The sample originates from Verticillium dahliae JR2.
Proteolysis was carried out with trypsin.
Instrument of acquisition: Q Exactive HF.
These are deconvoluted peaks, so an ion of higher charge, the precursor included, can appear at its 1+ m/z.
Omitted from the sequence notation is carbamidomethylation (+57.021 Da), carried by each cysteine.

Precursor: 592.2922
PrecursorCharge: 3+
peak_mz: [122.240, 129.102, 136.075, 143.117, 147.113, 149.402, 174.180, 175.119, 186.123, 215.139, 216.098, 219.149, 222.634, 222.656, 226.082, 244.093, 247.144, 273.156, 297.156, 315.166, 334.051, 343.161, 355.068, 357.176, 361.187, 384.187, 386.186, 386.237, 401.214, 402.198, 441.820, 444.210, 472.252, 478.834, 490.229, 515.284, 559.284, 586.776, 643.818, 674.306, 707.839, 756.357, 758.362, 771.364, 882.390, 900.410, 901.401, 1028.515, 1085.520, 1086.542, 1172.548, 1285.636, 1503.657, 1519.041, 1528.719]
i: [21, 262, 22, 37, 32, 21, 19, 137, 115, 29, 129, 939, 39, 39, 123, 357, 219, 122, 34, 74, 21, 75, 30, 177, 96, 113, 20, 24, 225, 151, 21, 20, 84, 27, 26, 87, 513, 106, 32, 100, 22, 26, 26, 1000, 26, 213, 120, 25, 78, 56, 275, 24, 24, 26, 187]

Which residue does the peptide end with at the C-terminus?
Arginine, symbol R.

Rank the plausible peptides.
FVNELSGKEPDSAPER
Confidence in the match: 0.99

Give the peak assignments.
175.119 y1
401.214 y3
472.252 y4
559.284 y5
674.306 y6
771.364 y7
386.186 y7++
900.410 y8
1085.520 y10
1172.548 y11
586.776 y11++
1285.636 y12
707.839 y13++
1528.719 y14
247.144 b2
361.187 b3
490.229 b4
384.187 y3-NH3
882.390 y8-H2O
756.357 y14-NH3++
219.149 a2
186.123 GK internal
216.098 NE-CO internal
226.082 NE-H2O internal
244.093 NE internal
273.156 SGK internal
297.156 GKE-H2O internal
315.166 GKE internal
343.161 VNE internal
357.176 NEL internal
386.237 LSGK internal
402.198 SGKE internal
444.210 NELS internal